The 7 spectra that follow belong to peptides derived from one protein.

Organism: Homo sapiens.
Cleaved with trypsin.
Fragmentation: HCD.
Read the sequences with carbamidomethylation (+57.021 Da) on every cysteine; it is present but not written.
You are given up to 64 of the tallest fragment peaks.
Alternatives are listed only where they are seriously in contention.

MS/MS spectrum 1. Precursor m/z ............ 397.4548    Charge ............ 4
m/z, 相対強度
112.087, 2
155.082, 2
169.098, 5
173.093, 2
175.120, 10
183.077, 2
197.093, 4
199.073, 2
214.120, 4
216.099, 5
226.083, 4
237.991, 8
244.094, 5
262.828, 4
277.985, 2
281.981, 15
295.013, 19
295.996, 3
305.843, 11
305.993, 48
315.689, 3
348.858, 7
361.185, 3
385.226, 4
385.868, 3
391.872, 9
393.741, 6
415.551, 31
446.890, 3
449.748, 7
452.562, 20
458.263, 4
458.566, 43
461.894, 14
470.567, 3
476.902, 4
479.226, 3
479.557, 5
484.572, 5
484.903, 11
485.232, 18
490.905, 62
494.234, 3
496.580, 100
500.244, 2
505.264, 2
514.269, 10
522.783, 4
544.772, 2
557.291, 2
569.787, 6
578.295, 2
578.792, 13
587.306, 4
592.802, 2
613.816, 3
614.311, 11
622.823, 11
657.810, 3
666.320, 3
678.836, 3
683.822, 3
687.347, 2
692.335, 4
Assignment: VNEAEEERLRGER [0.99]
Assignments: 112.09: imm(R-NH3) | 175.12: y1 | 197.09: b2-NH3 | 214.12: b2 | 216.10: int NE-CO | 226.08: int NE-H2O | 244.09: int NE | 262.83: y6^3+ | 305.84: y7^3+ | 315.69: y5^2+ | 348.86: y8^3+ | 361.19: y3 | 385.23: y6-NH3^2+ | 391.87: y9^3+ | 393.74: y6^2+ | 415.55: y10^3+ | 449.75: y7-NH3^2+ | 458.26: y7^2+ | 458.57: y11^3+ | 496.58: y12^3+ | 514.27: y8-NH3^2+ | 522.78: y8^2+ | 578.30: y9-H2O^2+ | 578.79: y9-NH3^2+ | 587.31: y9^2+ | 613.82: b10^2+ | 614.31: y10-NH3^2+ | 622.82: y10^2+ | 678.84: y11-NH3^2+ | 687.35: y11^2+

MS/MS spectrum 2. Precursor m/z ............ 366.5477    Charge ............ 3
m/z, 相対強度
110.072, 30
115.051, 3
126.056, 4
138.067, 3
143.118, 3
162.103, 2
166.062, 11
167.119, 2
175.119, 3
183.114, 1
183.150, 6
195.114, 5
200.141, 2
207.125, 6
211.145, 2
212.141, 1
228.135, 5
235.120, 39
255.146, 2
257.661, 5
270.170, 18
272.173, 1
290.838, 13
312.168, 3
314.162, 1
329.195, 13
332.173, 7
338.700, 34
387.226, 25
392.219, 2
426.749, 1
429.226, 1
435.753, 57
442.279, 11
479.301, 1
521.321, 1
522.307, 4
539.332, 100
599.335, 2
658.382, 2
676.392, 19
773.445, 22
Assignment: GGLPPHPLGPR [0.99]
Assignments: 110.07: imm(H) | 115.05: b2 | 167.12: int PP-CO | 175.12: y1 | 183.15: int LP-CO | 195.11: int PP | 200.14: a3 | 207.13: int PH-CO | 211.15: int LP | 228.14: b3 | 235.12: int PH | 255.15: y2-NH3 | 270.17: y5^2+ | 272.17: y2 | 290.84: y8^3+ | 312.17: y3-NH3 | 329.20: y3 | 332.17: int PPH | 338.70: y6^2+ | 387.23: y7^2+ | 429.23: int PPHP | 435.75: y8^2+ | 442.28: y4 | 522.31: y5-NH3 | 539.33: y5 | 599.34: int PPHPLG | 676.39: y6 | 773.45: y7

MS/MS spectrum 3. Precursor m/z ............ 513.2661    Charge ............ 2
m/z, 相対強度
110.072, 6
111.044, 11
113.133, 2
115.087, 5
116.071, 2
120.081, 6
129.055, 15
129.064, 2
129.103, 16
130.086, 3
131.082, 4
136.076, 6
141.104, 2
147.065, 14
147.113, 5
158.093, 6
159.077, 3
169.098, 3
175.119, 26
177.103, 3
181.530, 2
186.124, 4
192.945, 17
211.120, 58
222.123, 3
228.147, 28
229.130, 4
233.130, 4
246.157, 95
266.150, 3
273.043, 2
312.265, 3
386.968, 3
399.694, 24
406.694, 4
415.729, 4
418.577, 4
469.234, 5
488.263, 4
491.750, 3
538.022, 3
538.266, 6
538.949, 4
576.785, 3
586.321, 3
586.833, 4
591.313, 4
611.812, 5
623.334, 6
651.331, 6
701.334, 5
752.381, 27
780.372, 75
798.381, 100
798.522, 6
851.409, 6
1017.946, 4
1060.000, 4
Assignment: ARPYYEAR [0.99]
Assignments: 136.08: imm(Y) | 158.09: y1-NH3 | 175.12: y1 | 211.12: b2-NH3 | 228.15: b2 | 229.13: y2-NH3 | 246.16: y2 | 399.69: y6^2+ | 469.23: y7-NH3^2+ | 488.26: b4 | 538.27: y4 | 623.33: a5 | 651.33: b5 | 701.33: y5 | 752.38: a6 | 780.37: b6 | 798.38: y6 | 851.41: b7

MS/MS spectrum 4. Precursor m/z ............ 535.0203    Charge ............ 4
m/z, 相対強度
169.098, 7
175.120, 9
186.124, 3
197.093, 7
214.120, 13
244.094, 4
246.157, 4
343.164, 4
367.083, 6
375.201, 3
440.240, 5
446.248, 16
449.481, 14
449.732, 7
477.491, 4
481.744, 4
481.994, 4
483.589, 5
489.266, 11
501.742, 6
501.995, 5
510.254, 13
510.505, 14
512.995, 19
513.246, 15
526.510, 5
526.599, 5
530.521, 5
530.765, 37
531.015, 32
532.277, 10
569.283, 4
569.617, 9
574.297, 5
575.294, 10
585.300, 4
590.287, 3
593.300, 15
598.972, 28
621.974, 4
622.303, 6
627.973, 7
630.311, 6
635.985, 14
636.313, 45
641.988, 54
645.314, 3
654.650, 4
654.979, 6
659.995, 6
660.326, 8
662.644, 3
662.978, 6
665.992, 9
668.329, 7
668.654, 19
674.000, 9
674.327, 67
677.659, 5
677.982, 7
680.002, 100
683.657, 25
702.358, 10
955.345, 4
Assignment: VNEAEEERLRGEREHQR [0.99]
Assignments: 175.12: y1 | 186.12: a2 | 197.09: b2-NH3 | 214.12: b2 | 343.16: b3 | 440.24: y3 | 446.25: y10^3+ | 449.48: y14^4+ | 449.73: y14^4+ M+1 | 481.74: y15^4+ | 481.99: y15^4+ M+1 | 489.27: y11^3+ | 510.25: y16^4+ | 510.51: y16^4+ M+1 | 530.52: precursor-H2O^4+ | 530.77: precursor-NH3^4+ | 531.02: precursor-NH3^4+ M+1 | 532.28: y12^3+ | 569.28: y4 | 575.29: y13^3+ | 598.97: y14^3+ | 641.99: y15^3+ | 680.00: y16^3+

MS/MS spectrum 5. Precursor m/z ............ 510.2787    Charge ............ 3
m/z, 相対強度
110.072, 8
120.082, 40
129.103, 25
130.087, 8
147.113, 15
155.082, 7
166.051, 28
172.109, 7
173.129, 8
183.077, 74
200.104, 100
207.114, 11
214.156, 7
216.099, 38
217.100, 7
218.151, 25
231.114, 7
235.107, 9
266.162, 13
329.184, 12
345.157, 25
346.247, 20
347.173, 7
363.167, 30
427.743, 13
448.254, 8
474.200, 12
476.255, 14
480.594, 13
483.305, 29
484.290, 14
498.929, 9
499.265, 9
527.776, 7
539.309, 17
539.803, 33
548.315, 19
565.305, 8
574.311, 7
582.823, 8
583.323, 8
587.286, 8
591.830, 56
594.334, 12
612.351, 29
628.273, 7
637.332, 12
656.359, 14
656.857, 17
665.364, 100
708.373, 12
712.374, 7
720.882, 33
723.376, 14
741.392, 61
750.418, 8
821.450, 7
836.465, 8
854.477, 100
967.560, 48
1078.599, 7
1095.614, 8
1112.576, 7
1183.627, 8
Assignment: AQFSQILEEHKAK [0.99]
Assignments: 110.07: imm(H) | 120.08: imm(F) | 129.10: y1-H2O | 130.09: y1-NH3 | 147.11: y1 | 172.11: a2 | 183.08: b2-NH3 | 200.10: b2 | 207.11: int FS-CO | 216.10: int SQ | 217.10: int FS-H2O | 218.15: y2 | 235.11: int FS | 266.16: int HK | 329.18: int SQI | 345.16: int QFS-H2O | 346.25: y3 | 347.17: b3 | 363.17: int QFS | 427.74: y7^2+ | 476.26: int FSQI | 483.31: y4 | 484.29: y8^2+ | 539.31: y9-H2O^2+ | 539.80: y9-NH3^2+ | 548.32: y9^2+ | 582.82: y10-H2O^2+ | 583.32: y10-H2O^2+ M+1 | 591.83: y10^2+ | 594.33: y5-H2O | 612.35: y5 | 656.36: y11-H2O^2+ | 656.86: y11-NH3^2+ | 665.36: y11^2+ | 720.88: y12-NH3^2+ | 723.38: y6-H2O | 741.39: y6 | 836.47: y7-H2O | 854.48: y7 | 967.56: y8 | 1078.60: y9-NH3 | 1095.61: y9

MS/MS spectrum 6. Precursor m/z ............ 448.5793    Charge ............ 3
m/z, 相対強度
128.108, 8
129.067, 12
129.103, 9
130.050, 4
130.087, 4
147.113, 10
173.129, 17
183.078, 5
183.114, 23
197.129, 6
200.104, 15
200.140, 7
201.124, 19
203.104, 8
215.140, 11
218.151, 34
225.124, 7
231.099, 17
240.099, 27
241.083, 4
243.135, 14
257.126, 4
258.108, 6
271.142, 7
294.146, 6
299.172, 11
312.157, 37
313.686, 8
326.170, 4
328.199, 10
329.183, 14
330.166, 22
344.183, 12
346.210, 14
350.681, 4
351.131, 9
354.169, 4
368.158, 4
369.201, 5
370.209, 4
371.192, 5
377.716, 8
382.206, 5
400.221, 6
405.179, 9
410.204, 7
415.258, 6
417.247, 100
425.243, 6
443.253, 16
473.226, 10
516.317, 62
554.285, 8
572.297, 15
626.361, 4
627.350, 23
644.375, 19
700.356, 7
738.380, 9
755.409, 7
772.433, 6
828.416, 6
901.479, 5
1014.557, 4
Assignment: VTELEQQVAQAK [0.99]
Assignments: 129.10: y1-H2O | 130.09: y1-NH3 | 147.11: y1 | 173.13: a2 | 183.11: b2-H2O | 200.10: int AQ | 200.14: y2-H2O | 201.12: b2 | 203.10: int TE-CO | 215.14: int EL-CO | 218.15: y2 | 225.12: int EL-H2O | 231.10: int TE | 240.10: int EQ-H2O | 243.14: int EL | 257.13: int QQ | 258.11: int EQ | 271.14: int AQA | 299.17: int QVA | 312.16: b3-H2O | 326.17: int TEL-H2O | 328.20: y3-H2O | 329.18: y3-NH3 | 330.17: b3 | 344.18: int TEL | 346.21: y3 | 370.21: int VAQA | 371.19: int LEQ | 400.22: y4-NH3 | 415.26: a4 | 417.25: y4 | 425.24: b4-H2O | 443.25: b4 | 473.23: int TELE | 516.32: y5 | 554.29: b5-H2O | 572.30: b5 | 627.35: y6-NH3 | 644.38: y6 | 700.36: b6 | 755.41: y7-NH3 | 772.43: y7 | 828.42: b7 | 901.48: y8 | 1014.56: y9

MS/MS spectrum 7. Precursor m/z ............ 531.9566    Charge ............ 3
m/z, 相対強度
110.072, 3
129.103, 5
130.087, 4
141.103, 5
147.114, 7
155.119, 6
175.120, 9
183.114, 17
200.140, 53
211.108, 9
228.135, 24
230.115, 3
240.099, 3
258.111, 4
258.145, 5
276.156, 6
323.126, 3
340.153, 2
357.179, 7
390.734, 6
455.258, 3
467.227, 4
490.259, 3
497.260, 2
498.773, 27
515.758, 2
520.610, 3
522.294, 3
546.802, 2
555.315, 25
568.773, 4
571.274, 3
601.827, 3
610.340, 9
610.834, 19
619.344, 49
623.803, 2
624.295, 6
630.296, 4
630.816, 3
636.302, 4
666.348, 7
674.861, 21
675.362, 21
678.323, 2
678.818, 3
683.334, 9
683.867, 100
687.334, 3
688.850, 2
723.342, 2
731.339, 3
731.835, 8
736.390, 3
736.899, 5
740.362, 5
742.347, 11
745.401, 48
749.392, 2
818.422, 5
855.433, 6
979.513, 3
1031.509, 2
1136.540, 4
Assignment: NLEQISEQIHARR [0.99]
Assignments: 110.07: imm(H) | 175.12: y1 | 200.14: a2 | 211.11: b2-NH3 | 228.14: b2 | 230.12: int EQ-CO | 240.10: int EQ-H2O | 258.11: int EQ | 340.15: b3-NH3 | 357.18: b3 | 390.73: y6^2+ | 455.26: y7^2+ | 467.23: b4-H2O | 490.26: y8-NH3^2+ | 498.77: y8^2+ | 522.29: y4-NH3 | 546.80: y9-NH3^2+ | 555.32: y9^2+ | 610.34: y10-H2O^2+ | 610.83: y10-NH3^2+ | 619.34: y10^2+ | 674.86: y11-H2O^2+ | 675.36: y11-H2O^2+ M+1 | 683.87: y11^2+ | 979.51: y8-NH3

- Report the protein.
  SH3 domain-binding protein 5-like (SH3BP5L, Q7L8J4).

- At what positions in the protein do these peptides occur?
  ARPYYEAR (113-120), VNEAEEERLRGER (180-192), VNEAEEERLRGEREHQR (180-196), AQFSQILEEHKAK (230-242), VTELEQQVAQAK (243-254), NLEQISEQIHARR (263-275), GGLPPHPLGPR (277-287).

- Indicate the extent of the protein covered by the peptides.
  Out of 393 residues, 74; that is 19%.